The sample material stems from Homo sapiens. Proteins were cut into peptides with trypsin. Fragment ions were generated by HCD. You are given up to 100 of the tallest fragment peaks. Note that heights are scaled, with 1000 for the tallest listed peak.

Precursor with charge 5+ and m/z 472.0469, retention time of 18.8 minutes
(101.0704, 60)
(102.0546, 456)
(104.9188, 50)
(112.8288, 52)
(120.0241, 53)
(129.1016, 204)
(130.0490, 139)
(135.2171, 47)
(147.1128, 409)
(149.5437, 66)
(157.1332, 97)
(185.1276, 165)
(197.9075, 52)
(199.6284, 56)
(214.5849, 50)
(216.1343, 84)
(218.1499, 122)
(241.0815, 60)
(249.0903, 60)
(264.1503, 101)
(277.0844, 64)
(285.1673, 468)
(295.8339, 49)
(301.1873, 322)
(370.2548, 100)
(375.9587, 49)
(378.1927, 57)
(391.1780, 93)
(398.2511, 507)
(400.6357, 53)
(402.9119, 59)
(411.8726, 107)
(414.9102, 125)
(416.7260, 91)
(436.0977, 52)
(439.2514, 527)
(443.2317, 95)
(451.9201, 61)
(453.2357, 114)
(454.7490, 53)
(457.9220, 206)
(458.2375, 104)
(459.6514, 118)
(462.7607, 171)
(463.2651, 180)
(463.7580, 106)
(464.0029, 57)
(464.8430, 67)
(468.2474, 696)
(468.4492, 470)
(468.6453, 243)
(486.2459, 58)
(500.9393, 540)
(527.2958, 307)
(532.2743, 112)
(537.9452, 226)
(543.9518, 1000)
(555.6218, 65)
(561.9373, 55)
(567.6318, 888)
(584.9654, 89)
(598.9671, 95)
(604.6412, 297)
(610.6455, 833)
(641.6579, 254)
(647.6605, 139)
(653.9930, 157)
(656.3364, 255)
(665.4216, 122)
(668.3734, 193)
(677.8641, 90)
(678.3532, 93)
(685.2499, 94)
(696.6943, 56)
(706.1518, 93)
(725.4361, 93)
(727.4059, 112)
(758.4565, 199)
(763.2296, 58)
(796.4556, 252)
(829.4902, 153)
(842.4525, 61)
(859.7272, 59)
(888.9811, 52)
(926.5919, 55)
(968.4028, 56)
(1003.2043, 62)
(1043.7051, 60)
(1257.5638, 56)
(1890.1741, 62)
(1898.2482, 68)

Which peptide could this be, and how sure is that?
1. RQLEEAEEESQRINANRRK (0.99)

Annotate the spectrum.
543.9518 → y13+++
567.6318 → y14+++
610.6455 → y15+++
500.9393 → y12+++
398.2511 → b3+
468.4492 → precursor-H2O^5
285.1673 → b2+
102.0546 → E immonium
147.1128 → y1+
527.2958 → b4+
656.3364 → b5+
468.6453 → precursor-NH3^5
457.9220 → y11+++
129.1016 → y1-H2O+
414.9102 → y10+++
264.1503 → b4++
370.2548 → a3+
677.8641 → y11-NH3++
101.0704 → Q immonium
199.6284 → b3++